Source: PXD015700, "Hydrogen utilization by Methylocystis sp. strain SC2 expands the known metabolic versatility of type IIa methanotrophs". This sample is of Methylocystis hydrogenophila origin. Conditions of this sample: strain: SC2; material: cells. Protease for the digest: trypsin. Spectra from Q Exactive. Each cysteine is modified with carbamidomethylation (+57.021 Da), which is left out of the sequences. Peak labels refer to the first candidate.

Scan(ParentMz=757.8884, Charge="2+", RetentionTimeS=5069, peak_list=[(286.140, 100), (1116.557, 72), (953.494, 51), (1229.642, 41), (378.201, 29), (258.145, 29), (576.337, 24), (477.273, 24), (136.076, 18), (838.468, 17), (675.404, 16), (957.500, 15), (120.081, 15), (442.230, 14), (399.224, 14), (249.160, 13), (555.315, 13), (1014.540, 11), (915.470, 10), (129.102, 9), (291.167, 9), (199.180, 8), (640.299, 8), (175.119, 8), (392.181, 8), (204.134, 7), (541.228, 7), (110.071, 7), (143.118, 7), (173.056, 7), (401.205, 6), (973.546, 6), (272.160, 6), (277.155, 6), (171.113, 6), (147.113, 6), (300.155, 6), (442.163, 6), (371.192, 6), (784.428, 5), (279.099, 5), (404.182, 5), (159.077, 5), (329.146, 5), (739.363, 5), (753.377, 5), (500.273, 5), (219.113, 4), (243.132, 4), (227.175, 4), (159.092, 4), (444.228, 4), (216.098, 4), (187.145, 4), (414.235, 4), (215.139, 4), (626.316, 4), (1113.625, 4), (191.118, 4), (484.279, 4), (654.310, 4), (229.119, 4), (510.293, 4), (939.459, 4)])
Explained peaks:
129.102,y1-18
136.076,imm(Y)
143.118,internal-GI-28
147.113,y1
171.113,internal-GI
173.056,b2
199.180,internal-IL-28
204.134,y2
227.175,internal-IL
249.160,internal-LY-28
258.145,a3
277.155,internal-LY
279.099,internal-YD
286.140,b3
291.167,y3
378.201,y4
392.181,internal-LYD
399.224,b4
442.163,internal-YDY
541.228,internal-YDYV
576.337,y6
675.404,y7
838.468,y8
953.494,y9
1116.557,y10
1229.642,y11
Interpretation: DGILYDYVVVSSGK 99%
Chemical formula: C69H107N15O23
Error: -2.8 ppm
Residues the ladder does not order: D1-G2